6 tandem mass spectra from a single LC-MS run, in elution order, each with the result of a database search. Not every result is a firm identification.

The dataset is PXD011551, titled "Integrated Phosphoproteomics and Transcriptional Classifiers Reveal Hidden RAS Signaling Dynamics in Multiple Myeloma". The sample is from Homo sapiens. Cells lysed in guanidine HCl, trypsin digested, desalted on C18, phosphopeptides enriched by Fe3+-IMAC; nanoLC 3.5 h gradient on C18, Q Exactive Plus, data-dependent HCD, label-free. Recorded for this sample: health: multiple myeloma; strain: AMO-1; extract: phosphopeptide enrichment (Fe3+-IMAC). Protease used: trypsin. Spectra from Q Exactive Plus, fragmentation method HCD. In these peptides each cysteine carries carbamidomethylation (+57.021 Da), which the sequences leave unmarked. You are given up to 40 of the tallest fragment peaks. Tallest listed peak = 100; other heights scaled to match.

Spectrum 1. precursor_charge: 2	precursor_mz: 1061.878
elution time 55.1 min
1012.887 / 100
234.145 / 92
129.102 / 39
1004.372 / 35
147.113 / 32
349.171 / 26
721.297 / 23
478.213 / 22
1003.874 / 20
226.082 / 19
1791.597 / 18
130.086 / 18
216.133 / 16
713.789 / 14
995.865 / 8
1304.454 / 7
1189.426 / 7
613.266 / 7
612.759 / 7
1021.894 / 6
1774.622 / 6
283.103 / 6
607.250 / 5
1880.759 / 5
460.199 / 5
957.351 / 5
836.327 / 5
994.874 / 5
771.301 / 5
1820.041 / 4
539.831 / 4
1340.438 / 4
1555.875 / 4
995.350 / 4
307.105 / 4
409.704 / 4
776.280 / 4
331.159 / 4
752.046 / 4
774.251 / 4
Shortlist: {"[Gln->pyro-Glu]-QNGSNDSDRYS[Phospho]DNEEDSK": 0.90, "[Gln->pyro-Glu]-QNGSNDS[Phospho]DRYSDNEEDSK": 0.05}
Too few site-determining ions to place the modification firmly.
Modified residues: cyclisation to pyroglutamate on the N-terminus and phosphorylation on S11; Measured neutral mass: 2121.741 Da
Annotated peaks, taking the likeliest candidate: y1-H2O (129.102); y1-NH3 (130.086); y1 (147.113); y2-H2O (216.133); b2 (226.082); y2 (234.145); b3 (283.103); y3-H2O (331.159); y3 (349.171); y4-H2O (460.199); y4 (478.213); y5 (607.250); y10-H3PO4++ (612.759); y10-H3PO4++ iso1 (613.266); y12-H3PO4++ (713.789); y6 (721.297); y13-H3PO4++ (771.301); y7 (836.327); b9 (957.351); prec-H3PO4++ (1012.887)

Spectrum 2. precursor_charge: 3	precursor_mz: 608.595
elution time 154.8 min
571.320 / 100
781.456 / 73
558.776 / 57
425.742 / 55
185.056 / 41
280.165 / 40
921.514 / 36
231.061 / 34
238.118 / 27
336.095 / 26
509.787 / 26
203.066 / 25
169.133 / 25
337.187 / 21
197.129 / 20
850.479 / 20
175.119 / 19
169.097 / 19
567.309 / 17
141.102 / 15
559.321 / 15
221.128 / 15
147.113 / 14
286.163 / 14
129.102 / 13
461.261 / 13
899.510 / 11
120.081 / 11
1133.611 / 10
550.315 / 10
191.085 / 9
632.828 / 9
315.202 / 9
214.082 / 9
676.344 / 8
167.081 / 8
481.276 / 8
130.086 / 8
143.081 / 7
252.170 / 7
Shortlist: {"DDGSSMSFYVRPS[Phospho]PAK": 0.98}
Modified residues: phosphorylation on S13; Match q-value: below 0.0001; Measured neutral mass: 1822.763 Da
Annotated peaks: immonium F (120.081); y1-H2O (129.102); y1-NH3 (130.086); y1 (147.113); a2 (203.066); b2 (231.061); y3 (315.202); y5-H3PO4 (481.276); y10-H3PO4++ (567.309); y11-H3PO4++ (632.828); y12-H3PO4++ (676.344); y8-H3PO4 (899.510); y10-H3PO4 (1133.611)

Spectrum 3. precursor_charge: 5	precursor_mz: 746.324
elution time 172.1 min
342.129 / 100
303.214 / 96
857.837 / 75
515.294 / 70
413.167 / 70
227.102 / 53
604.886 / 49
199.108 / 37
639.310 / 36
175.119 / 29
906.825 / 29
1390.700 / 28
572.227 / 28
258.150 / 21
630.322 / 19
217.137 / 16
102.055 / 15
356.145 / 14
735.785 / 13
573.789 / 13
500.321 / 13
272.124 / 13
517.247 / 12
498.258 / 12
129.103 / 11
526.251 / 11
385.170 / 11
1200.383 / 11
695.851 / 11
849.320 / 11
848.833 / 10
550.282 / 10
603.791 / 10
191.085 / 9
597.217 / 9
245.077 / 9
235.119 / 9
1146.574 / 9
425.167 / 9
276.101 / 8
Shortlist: {"MLPHAPGVQM[Oxidation]QAIPEDAIPEES[Phospho]GDEDEDDPDKR": 0.90}
Modified residues: oxidation on M10 and phosphorylation on S22; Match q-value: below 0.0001; Measured neutral mass: 3726.584 Da
Annotated peaks: immonium E (102.055); y1 (175.119); int(PE-CO) (199.108); a2 (217.137); int(PE) (227.102); int(PH) (235.119); int(ED) (245.077); y4++ (258.150); int(QM[Oxidation]) (276.101); y2 (303.214); int(PED) (342.129); int(PEE) (356.145); int(PEDA) (413.167); y4 (515.294); int(PEDAI) (526.251); b5 (550.282); b11++ (603.791); y15+++ (604.886); y5 (630.322); b12++ (639.310); b13++ (695.851); y15-H3PO4++ (857.837); y15++ (906.825); b13 (1390.700)

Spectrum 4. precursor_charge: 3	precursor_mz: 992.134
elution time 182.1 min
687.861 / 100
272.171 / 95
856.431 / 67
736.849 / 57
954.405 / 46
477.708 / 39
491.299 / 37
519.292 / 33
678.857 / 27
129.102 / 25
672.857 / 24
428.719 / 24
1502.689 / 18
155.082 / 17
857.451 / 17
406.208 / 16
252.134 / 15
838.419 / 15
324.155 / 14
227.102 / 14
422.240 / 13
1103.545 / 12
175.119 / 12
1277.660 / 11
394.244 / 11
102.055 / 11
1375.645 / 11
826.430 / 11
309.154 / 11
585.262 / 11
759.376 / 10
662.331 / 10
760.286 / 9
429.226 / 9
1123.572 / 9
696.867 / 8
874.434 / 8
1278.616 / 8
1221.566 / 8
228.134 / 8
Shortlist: {"MKETIQGTGSWGPEPPGPGIPPAYSS[Phospho]PR": 0.80, "MKETIQGTGSWGPEPPGPGIPPAYS[Phospho]SPR": 0.10}
Too few site-determining ions to place the modification firmly.
Measured neutral mass: 2973.380 Da
Annotated peaks, taking the likeliest candidate: immonium E (102.055); int(GP) (155.082); y1 (175.119); int(PE) (227.102); int(PPG) (252.134); y2 (272.171); int(PGPG) (309.154); int(PEP) (324.155); int(PPGPG) (406.208); int(PGPGI) (422.240); y8-H3PO4++ (428.719); y8++ (477.708); int(PPGPGI) (519.292); y6-H3PO4 (662.331); y14-H3PO4++ (687.861); y14++ (736.849); y7-H3PO4 (759.376); y8-H3PO4 (856.431); y8 (954.405); y11 (1221.566); y13-H3PO4 (1277.660); y13 (1375.645); b14 (1502.689)

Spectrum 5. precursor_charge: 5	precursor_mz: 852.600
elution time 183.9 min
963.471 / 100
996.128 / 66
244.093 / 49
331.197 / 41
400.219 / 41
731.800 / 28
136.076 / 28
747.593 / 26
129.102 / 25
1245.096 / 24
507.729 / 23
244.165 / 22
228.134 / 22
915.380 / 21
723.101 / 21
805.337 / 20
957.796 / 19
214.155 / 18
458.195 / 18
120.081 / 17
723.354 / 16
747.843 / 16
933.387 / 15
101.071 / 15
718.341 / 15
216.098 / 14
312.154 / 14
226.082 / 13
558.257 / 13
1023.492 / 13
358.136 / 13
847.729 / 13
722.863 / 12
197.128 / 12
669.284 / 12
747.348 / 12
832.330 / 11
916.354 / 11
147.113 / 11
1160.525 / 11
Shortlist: {"NENPVDYTVQIPPSTTYAITPMKRPMEEDGEEKS[Phospho]PSK": 0.65, "NENPVDYTVQIPPSTTYAIT[Phospho]PMKRPMEEDGEEKSPSK": 0.15}
Too few site-determining ions to place the modification firmly.
Measured neutral mass: 4257.964 Da
Annotated peaks, taking the likeliest candidate: immonium Q (101.071); y1-H2O (129.102); immonium Y (136.076); y1 (147.113); a2 (216.098); b2-H2O (226.082); b2 (244.093); int(PVD) (312.154); y3 (331.197); b3 (358.136); y4-H3PO4 (400.219); b6 (669.284); b8-H2O (915.380); b8 (933.387); y26+++ (996.128); b10 (1160.525)

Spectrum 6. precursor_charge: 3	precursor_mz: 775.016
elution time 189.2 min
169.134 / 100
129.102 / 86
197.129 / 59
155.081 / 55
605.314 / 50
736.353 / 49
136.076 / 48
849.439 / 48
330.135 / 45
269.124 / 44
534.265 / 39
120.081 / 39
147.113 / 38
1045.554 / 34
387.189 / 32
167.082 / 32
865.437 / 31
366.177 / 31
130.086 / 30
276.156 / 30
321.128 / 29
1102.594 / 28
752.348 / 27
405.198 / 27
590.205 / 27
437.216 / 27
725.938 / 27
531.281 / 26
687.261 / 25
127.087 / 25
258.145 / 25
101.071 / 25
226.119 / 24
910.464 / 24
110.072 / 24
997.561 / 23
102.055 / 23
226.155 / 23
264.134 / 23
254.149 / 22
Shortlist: {"QMNM[Oxidation]S[Phospho]PPPGNAGPVIMSIEEK": 0.45, "QM[Oxidation]NMS[Phospho]PPPGNAGPVIMSIEEK": 0.40}
Too few site-determining ions to place the modification firmly.
Measured neutral mass: 2322.026 Da
Annotated peaks, taking the likeliest candidate: a1 (101.071); immonium E (102.055); y1-H2O (129.102); y1-NH3 (130.086); y1 (147.113); int(AGP) (226.119); int(GPV) (254.149); y2-H2O (258.145); int(PGN) (269.124); y2 (276.156); int(PPGN) (366.177); y3-H2O (387.189); y3 (405.198); int(PPGNA) (437.216); int(PPPGNA) (534.265); b5-H3PO4 (590.205); y5 (605.314); b6-H3PO4 (687.261); y6 (736.353); y7 (849.439); y9 (1045.554)